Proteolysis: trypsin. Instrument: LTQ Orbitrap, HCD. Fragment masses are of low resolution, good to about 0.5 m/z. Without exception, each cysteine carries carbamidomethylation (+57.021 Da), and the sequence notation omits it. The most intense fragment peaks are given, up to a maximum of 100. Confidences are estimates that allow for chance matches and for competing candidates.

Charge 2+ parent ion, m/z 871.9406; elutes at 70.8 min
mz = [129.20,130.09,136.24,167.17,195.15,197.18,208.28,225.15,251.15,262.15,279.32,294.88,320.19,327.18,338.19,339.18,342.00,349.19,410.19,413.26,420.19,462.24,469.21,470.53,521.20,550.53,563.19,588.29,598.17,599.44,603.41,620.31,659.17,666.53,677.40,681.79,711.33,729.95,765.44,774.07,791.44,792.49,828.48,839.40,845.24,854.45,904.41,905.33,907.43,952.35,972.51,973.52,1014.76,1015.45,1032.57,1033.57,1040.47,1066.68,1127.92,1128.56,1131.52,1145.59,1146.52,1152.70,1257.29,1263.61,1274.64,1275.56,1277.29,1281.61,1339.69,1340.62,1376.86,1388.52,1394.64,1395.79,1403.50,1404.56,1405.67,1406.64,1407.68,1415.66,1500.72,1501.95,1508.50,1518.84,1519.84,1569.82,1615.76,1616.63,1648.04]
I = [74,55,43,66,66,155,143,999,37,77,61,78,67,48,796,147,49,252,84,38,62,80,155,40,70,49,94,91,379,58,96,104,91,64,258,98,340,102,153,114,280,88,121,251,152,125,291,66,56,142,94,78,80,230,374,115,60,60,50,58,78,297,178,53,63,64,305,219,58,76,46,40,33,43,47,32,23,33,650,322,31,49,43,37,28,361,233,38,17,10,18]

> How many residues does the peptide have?
16 residues.

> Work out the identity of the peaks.
262.15 → y2
349.19 → y3
462.24 → y4
563.19 → y5
620.31 → y6
677.40 → y7
791.44 → y8
904.41 → y9
1032.57 → y10
1145.59 → y11
1274.64 → y12
1405.67 → y13
1518.84 → y14
828.48 → y15++
225.15 → b2
338.19 → b3
469.21 → b4
598.17 → b5
711.33 → b6
839.40 → b7
952.35 → b8
1281.61 → b12
1394.64 → b13
1015.45 → y10-NH3
1128.56 → y11-NH3
1500.72 → y14-H2O
320.19 → b3-H2O
1263.61 → b12-H2O
197.18 → a2
792.49 → y8 isotope
905.33 → y9 isotope
1033.57 → y10 isotope
1146.52 → y11 isotope
1275.56 → y12 isotope
1395.79 → b13 isotope
1406.64 → y13 isotope
1519.84 → y14 isotope

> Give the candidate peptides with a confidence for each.
SHLMEIQLNGGTISDK
Assignment confidence: secure

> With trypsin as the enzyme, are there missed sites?
Zero missed sites.

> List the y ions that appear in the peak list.
y2, y3, y4, y5, y6, y7, y8, y9, y10, y11, y12, y13, y14 and y15.

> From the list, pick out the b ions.
b2, b3, b4, b5, b6, b7, b8, b12 and b13.

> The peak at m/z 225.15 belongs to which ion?
The peak at m/z 225.15 is b2: the first 2 residues (SH), charge 1+.